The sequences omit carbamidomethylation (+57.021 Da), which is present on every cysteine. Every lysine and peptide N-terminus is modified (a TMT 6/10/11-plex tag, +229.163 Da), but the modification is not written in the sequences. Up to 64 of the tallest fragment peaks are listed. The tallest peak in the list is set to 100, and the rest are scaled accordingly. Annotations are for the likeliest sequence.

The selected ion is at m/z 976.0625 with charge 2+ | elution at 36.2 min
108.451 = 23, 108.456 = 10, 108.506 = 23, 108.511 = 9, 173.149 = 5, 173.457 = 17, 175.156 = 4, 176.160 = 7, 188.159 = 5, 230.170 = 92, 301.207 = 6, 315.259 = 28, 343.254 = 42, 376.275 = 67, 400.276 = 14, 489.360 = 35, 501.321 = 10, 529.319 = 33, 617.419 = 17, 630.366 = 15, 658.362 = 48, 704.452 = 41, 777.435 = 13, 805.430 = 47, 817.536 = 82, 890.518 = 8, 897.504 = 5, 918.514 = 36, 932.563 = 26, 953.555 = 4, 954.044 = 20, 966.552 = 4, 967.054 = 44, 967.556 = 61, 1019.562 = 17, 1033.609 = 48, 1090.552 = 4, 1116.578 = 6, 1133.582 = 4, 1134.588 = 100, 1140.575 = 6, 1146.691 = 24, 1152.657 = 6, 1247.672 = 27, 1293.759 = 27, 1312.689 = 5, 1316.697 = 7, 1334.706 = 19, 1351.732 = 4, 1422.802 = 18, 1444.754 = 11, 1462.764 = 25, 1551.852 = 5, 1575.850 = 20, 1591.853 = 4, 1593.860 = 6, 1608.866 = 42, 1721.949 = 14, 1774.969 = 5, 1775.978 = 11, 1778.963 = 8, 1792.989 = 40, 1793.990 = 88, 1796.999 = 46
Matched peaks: 376.275 y1 +K; 489.360 y2 +L; 617.419 y3 +Q; 704.452 y4 +S; 817.536 y5 +L; 932.563 y6 +D; 1033.609 y7 +T; 1146.691 y8 +L; 1293.759 y9 +F; 1422.802 y10 +E; 1551.852 y11 +E; 1608.866 y12 +G; 343.254 b1 +I; 400.276 b2 +G; 529.319 b3 +E; 658.362 b4 +E; 805.430 b5 +F; 918.514 b6 +L; 1019.562 b7 +T; 1134.588 b8 +D; 1247.672 b9 +L; 1334.706 b10 +S; 1462.764 b11 +Q; 1575.850 b12 +L; 1591.853 y12-NH3; 1116.578 b8-H2O; 1316.697 b10-H2O; 1444.754 b11-H2O; 315.259 a1; 501.321 a3; 630.366 a4; 777.435 a5; 890.518 a6; 967.054 p-H2O^2+; 967.556 p-NH3^2+; 230.170 tag ion
Peptide candidates:
- IGEEFLTDLSQLK (confidence 99%)
Modifications: only the fixed ones | Chemical formula: C83[13C]8H149N17[15N]2O27 | Monoisotopic mass: 1950.1079 Da | Error: +1.3 ppm | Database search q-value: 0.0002 | Protein: Glycogen phosphorylase, brain form (PYGB, P11216) | Residues: 508-520 | Organism: Homo sapiens | Precursor neutral mass: 1950.110 Da | Residues the ladder does not order: none

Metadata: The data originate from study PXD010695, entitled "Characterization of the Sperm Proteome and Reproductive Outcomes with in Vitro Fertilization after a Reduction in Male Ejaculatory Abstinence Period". The sample derives from Homo sapiens. Experimental condition: material: sperm from semen; clinical group: normal. For digestion, trypsin was used. Run on Orbitrap Fusion, fragmented with HCD.